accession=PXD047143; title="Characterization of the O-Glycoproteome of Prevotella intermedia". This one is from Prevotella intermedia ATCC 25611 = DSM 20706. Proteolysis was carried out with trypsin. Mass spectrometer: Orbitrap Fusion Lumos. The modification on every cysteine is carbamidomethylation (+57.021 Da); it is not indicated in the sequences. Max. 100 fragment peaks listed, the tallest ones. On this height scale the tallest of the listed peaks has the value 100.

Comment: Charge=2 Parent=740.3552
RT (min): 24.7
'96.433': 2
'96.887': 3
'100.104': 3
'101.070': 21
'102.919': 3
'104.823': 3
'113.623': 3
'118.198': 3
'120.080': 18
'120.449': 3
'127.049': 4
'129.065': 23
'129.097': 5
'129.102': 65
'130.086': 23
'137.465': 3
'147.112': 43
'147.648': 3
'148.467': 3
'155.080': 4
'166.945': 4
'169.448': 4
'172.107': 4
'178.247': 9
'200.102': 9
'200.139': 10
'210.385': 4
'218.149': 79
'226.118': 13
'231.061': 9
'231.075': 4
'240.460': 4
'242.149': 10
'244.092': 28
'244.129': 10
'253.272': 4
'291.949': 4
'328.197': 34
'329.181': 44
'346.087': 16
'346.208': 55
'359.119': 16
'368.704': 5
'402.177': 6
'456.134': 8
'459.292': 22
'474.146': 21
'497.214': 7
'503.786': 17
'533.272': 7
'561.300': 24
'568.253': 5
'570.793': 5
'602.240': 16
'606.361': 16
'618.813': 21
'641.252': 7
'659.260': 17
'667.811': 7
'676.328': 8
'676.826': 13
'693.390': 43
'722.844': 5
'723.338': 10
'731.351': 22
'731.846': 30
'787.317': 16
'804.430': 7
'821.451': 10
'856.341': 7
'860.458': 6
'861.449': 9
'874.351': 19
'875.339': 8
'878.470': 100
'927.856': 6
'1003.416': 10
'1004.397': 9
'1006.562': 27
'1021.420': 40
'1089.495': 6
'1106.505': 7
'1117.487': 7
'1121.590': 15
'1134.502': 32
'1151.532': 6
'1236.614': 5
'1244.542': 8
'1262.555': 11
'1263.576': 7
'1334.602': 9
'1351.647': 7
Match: GADDDKGQSFIQAK
Chance of being right: 0.99
Modified residues: none; Chemical formula: C62H98N18O24; Calculated mass: 1478.7001 Da; Share of listed intensity explained: 86%; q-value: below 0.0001; Residues the ladder does not order: G1-A2
Ions assigned: a2 = 101.070, immonium F = 120.080, b2 = 129.065, y1-H2O = 129.102, y1-NH3 = 130.086, y1 = 147.112, internal QA-CO = 172.107, internal QA = 200.102, y2-H2O = 200.139, y2 = 218.149, internal DD = 231.061, internal IQ = 242.149, b3 = 244.092, internal DK = 244.129, y3-H2O = 328.197, y3-NH3 = 329.181, internal DDD = 346.087, y3 = 346.208, b4 = 359.119, b5-H2O = 456.134, y4 = 459.292, b5 = 474.146, y9 2+ = 503.786, y10 2+ = 561.300, b6 = 602.240, y5 = 606.361, y11 2+ = 618.813, b7-H2O = 641.252, b7 = 659.260, y12-NH3 2+ = 667.811, y12 2+ = 676.328, y12 2+ 13C = 676.826, y6 = 693.390, parent-H2O 2+ = 731.351, parent-NH3 2+ = 731.846, b8 = 787.317, y7-NH3 = 804.430, y7 = 821.451, b9-H2O = 856.341, y8-H2O = 860.458, y8-NH3 = 861.449, b9 = 874.351, y8 = 878.470, b10-H2O = 1003.416, b10-NH3 = 1004.397, y9 = 1006.562, b10 = 1021.420, a11 = 1106.505, b11-NH3 = 1117.487, y10 = 1121.590, b11 = 1134.502, y11 = 1236.614, b12-H2O = 1244.542, b12 = 1262.555, y12 = 1351.647